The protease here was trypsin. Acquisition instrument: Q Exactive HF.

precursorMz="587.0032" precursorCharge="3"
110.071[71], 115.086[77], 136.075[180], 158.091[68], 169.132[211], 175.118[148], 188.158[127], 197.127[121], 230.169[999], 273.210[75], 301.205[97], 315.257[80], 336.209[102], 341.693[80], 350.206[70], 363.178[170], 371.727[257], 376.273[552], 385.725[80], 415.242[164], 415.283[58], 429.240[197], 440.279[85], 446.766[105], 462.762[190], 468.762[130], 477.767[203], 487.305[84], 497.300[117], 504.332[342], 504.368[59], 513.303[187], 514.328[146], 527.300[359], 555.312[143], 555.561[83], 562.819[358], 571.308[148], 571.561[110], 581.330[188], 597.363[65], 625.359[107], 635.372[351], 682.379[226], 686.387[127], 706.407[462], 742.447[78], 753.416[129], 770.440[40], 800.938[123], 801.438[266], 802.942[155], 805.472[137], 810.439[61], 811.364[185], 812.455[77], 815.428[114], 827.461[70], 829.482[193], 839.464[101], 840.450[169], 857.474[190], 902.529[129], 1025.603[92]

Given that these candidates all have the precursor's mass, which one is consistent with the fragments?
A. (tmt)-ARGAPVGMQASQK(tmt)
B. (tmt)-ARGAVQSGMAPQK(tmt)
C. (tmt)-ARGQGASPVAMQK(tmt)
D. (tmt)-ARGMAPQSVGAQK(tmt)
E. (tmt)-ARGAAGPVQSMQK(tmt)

Option C. b and y ion matches: 4 for A, 4 for B, 16 for C, 4 for D and 6 for E.

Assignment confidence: near certain
Fragment assignments: {"intact tag": 230.169, "y1": 376.273, "y4": 706.407, "b9^2": 527.300, "b10^2": 562.819, "y3": 635.372, "y2": 504.332, "b5-NH3": 682.379, "internal PV-CO": 169.132, "b8^2": 477.767, "b7^2": 429.240, "a7": 829.482, "b7": 857.474, "prec-NH3^3": 581.330, "b7-NH3": 840.450, "b3": 514.328, "y5": 805.472, "b8-H2O^2": 468.762, "y6": 902.529, "b6-NH3": 753.416, "internal PV": 197.127, "b3-NH3": 497.300, "b4-NH3": 625.359, "b7-H2O": 839.464, "b1": 301.205, "b2-NH3": 440.279, "y2-NH3": 487.305, "b5-NH3^2": 341.693, "b6^2": 385.725, "a6": 742.447, "a1": 273.210, "b5^2": 350.206, "b6": 770.440}